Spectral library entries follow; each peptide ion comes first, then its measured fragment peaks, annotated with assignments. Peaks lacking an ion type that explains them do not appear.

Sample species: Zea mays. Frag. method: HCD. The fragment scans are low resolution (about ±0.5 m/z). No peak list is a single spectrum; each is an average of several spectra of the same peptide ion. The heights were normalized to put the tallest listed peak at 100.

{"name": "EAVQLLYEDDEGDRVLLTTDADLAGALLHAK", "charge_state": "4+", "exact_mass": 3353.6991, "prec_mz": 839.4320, "ms2": [
  {"mz": 129.11, "intensity": 18, "ann": "y1-H2O"},
  {"mz": 136.07, "intensity": 35, "ann": "Y immonium"},
  {"mz": 173.20, "intensity": 25, "ann": "a2"},
  {"mz": 183.09, "intensity": 21, "ann": "b2-H2O"},
  {"mz": 201.10, "intensity": 53, "ann": "b2"},
  {"mz": 282.20, "intensity": 25, "ann": "b3-H2O"},
  {"mz": 300.24, "intensity": 25, "ann": "b3"},
  {"mz": 355.29, "intensity": 59, "ann": "y3"},
  {"mz": 410.24, "intensity": 36, "ann": "b4-H2O"},
  {"mz": 428.29, "intensity": 20, "ann": "b4"},
  {"mz": 468.34, "intensity": 32, "ann": "y4"},
  {"mz": 523.35, "intensity": 26, "ann": "b5-H2O"},
  {"mz": 541.33, "intensity": 26, "ann": "b5"},
  {"mz": 581.38, "intensity": 19, "ann": "y5"},
  {"mz": 652.46, "intensity": 29, "ann": "y6"},
  {"mz": 709.50, "intensity": 100, "ann": "y7"},
  {"mz": 710.55, "intensity": 55, "ann": "y7 isotope"},
  {"mz": 780.51, "intensity": 75, "ann": "y8"},
  {"mz": 893.64, "intensity": 28, "ann": "y9"},
  {"mz": 1008.67, "intensity": 29, "ann": "y10"},
  {"mz": 1025.78, "intensity": 30, "ann": "y20^2"},
  {"mz": 1079.66, "intensity": 21, "ann": "y11"},
  {"mz": 1158.61, "intensity": 19, "ann": "b10-H2O"},
  {"mz": 1194.63, "intensity": 27, "ann": "y12"},
  {"mz": 1195.71, "intensity": 17, "ann": "y12 isotope"},
  {"mz": 1269.99, "intensity": 31, "ann": "y24^2"},
  {"mz": 1352.38, "intensity": 28, "ann": "b25^2"}
]}
Probability: 99%

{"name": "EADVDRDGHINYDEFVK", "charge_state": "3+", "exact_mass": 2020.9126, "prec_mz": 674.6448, "ms2": [
  {"mz": 147.15, "intensity": 60, "ann": "y1"},
  {"mz": 173.15, "intensity": 37, "ann": "a2"},
  {"mz": 183.12, "intensity": 22, "ann": "b2-H2O"},
  {"mz": 246.25, "intensity": 26, "ann": "y2"},
  {"mz": 298.16, "intensity": 14, "ann": "b3-H2O"},
  {"mz": 393.32, "intensity": 34, "ann": "y3"},
  {"mz": 489.41, "intensity": 51, "ann": "b9-H2O^2"},
  {"mz": 498.42, "intensity": 79, "ann": "b9^2"},
  {"mz": 504.43, "intensity": 11, "ann": "y4-H2O"},
  {"mz": 522.35, "intensity": 48, "ann": "y4"},
  {"mz": 523.33, "intensity": 12, "ann": "y4 isotope"},
  {"mz": 554.94, "intensity": 26, "ann": "b10^2"},
  {"mz": 611.75, "intensity": 54, "ann": "b11^2 or y10^2"},
  {"mz": 637.46, "intensity": 20, "ann": "y5"},
  {"mz": 684.57, "intensity": 15, "ann": "b12-H2O^2"},
  {"mz": 686.43, "intensity": 9, "ann": "b6"},
  {"mz": 693.57, "intensity": 20, "ann": "b12^2"},
  {"mz": 751.10, "intensity": 77, "ann": "b13^2"},
  {"mz": 783.45, "intensity": 25, "ann": "y6-NH3 or b7-H2O"},
  {"mz": 800.49, "intensity": 32, "ann": "y6"},
  {"mz": 801.51, "intensity": 69, "ann": "b7"},
  {"mz": 802.50, "intensity": 15, "ann": "b7 isotope"},
  {"mz": 804.71, "intensity": 22, "ann": "y13^2"},
  {"mz": 806.63, "intensity": 76, "ann": "b14-H2O^2"},
  {"mz": 815.65, "intensity": 100, "ann": "b14^2"},
  {"mz": 840.47, "intensity": 36, "ann": "b8-H2O"},
  {"mz": 854.10, "intensity": 19, "ann": "y14^2"},
  {"mz": 858.43, "intensity": 36, "ann": "b8"},
  {"mz": 859.48, "intensity": 11, "ann": "b8 isotope"},
  {"mz": 889.19, "intensity": 32, "ann": "b15^2"},
  {"mz": 897.47, "intensity": 12, "ann": "y7-NH3"},
  {"mz": 911.70, "intensity": 54, "ann": "y15^2"},
  {"mz": 914.53, "intensity": 90, "ann": "y7"},
  {"mz": 915.52, "intensity": 36, "ann": "y7 isotope"},
  {"mz": 947.05, "intensity": 12, "ann": "y16^2"},
  {"mz": 967.51, "intensity": 10, "ann": "a9"},
  {"mz": 995.50, "intensity": 58, "ann": "b9"},
  {"mz": 996.52, "intensity": 17, "ann": "b9 isotope"},
  {"mz": 1027.60, "intensity": 37, "ann": "y8"},
  {"mz": 1028.58, "intensity": 18, "ann": "y8 isotope"},
  {"mz": 1090.53, "intensity": 12, "ann": "b10-H2O"},
  {"mz": 1108.63, "intensity": 21, "ann": "b10"}
]}
Probability: 99%

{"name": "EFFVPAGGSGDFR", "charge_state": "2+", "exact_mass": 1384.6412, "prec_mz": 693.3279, "ms2": [
  {"mz": 175.16, "intensity": 3, "ann": "y1"},
  {"mz": 249.15, "intensity": 16, "ann": "a2"},
  {"mz": 259.14, "intensity": 5, "ann": "b2-H2O"},
  {"mz": 277.15, "intensity": 34, "ann": "b2"},
  {"mz": 322.21, "intensity": 26, "ann": "y2"},
  {"mz": 406.24, "intensity": 8, "ann": "b3-H2O"},
  {"mz": 407.16, "intensity": 2, "ann": "b3-H2O isotope"},
  {"mz": 424.24, "intensity": 16, "ann": "b3"},
  {"mz": 425.26, "intensity": 2, "ann": "b3 isotope"},
  {"mz": 432.26, "intensity": 6, "ann": "y9^2"},
  {"mz": 695.42, "intensity": 8, "ann": "y7"},
  {"mz": 696.44, "intensity": 2, "ann": "y7 isotope"},
  {"mz": 766.41, "intensity": 6, "ann": "y8"},
  {"mz": 767.47, "intensity": 2, "ann": "y8 isotope"},
  {"mz": 845.47, "intensity": 3, "ann": "y9-H2O"},
  {"mz": 846.45, "intensity": 4, "ann": "y9-NH3"},
  {"mz": 863.48, "intensity": 100, "ann": "y9"},
  {"mz": 864.48, "intensity": 28, "ann": "y9 isotope"},
  {"mz": 962.56, "intensity": 6, "ann": "y10"},
  {"mz": 963.53, "intensity": 2, "ann": "y10 isotope"},
  {"mz": 1109.61, "intensity": 4, "ann": "y11"},
  {"mz": 1110.62, "intensity": 2, "ann": "y11 isotope"}
]}
Probability: 99%

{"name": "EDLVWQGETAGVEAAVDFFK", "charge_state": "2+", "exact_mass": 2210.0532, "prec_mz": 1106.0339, "ms2": [
  {"mz": 147.17, "intensity": 24, "ann": "y1"},
  {"mz": 159.14, "intensity": 70, "ann": "W immonium"},
  {"mz": 227.17, "intensity": 35, "ann": "b2-H2O"},
  {"mz": 245.11, "intensity": 61, "ann": "b2"},
  {"mz": 294.23, "intensity": 29, "ann": "y2"},
  {"mz": 330.29, "intensity": 15, "ann": "a3"},
  {"mz": 340.18, "intensity": 26, "ann": "b3-H2O"},
  {"mz": 358.19, "intensity": 91, "ann": "b3"},
  {"mz": 359.18, "intensity": 18, "ann": "b3 isotope"},
  {"mz": 429.34, "intensity": 22, "ann": "a4"},
  {"mz": 439.28, "intensity": 27, "ann": "b4-H2O"},
  {"mz": 441.29, "intensity": 35, "ann": "y3"},
  {"mz": 457.27, "intensity": 39, "ann": "b4"},
  {"mz": 556.36, "intensity": 49, "ann": "y4"},
  {"mz": 557.28, "intensity": 17, "ann": "y4 isotope"},
  {"mz": 615.38, "intensity": 18, "ann": "a5"},
  {"mz": 625.40, "intensity": 30, "ann": "b5-H2O"},
  {"mz": 643.39, "intensity": 29, "ann": "b5"},
  {"mz": 655.38, "intensity": 33, "ann": "y5"},
  {"mz": 726.50, "intensity": 32, "ann": "y6"},
  {"mz": 771.51, "intensity": 18, "ann": "b6"},
  {"mz": 797.52, "intensity": 38, "ann": "y7"},
  {"mz": 926.57, "intensity": 37, "ann": "y8"},
  {"mz": 927.50, "intensity": 16, "ann": "y8 isotope"},
  {"mz": 1082.62, "intensity": 69, "ann": "y10"},
  {"mz": 1083.66, "intensity": 26, "ann": "y10 isotope"},
  {"mz": 1153.68, "intensity": 52, "ann": "y11"},
  {"mz": 1254.69, "intensity": 45, "ann": "y12"},
  {"mz": 1255.67, "intensity": 16, "ann": "y12 isotope"},
  {"mz": 1383.82, "intensity": 16, "ann": "y13"},
  {"mz": 1440.82, "intensity": 100, "ann": "y14"},
  {"mz": 1441.85, "intensity": 49, "ann": "y14 isotope"},
  {"mz": 1568.81, "intensity": 18, "ann": "y15"},
  {"mz": 1754.89, "intensity": 32, "ann": "y16"}
]}
Probability: 99%

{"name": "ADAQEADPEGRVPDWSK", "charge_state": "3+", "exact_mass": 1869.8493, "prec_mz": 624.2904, "ms2": [
  {"mz": 230.16, "intensity": 7, "ann": "a3"},
  {"mz": 258.15, "intensity": 27, "ann": "b3"},
  {"mz": 420.30, "intensity": 49, "ann": "y3"},
  {"mz": 421.29, "intensity": 10, "ann": "y3 isotope"},
  {"mz": 498.33, "intensity": 8, "ann": "b5-NH3"},
  {"mz": 577.08, "intensity": 20, "ann": "y10-H2O^2"},
  {"mz": 643.57, "intensity": 31, "ann": "y11^2"},
  {"mz": 679.12, "intensity": 70, "ann": "y12^2"},
  {"mz": 734.65, "intensity": 33, "ann": "y13-H2O^2"},
  {"mz": 743.63, "intensity": 100, "ann": "y13^2"},
  {"mz": 807.67, "intensity": 17, "ann": "y14^2"},
  {"mz": 900.70, "intensity": 5, "ann": "y16^2"},
  {"mz": 944.59, "intensity": 13, "ann": "y8"},
  {"mz": 1170.66, "intensity": 40, "ann": "y10"},
  {"mz": 1171.63, "intensity": 22, "ann": "y10 isotope"},
  {"mz": 1285.69, "intensity": 6, "ann": "y11"}
]}
Probability: 99%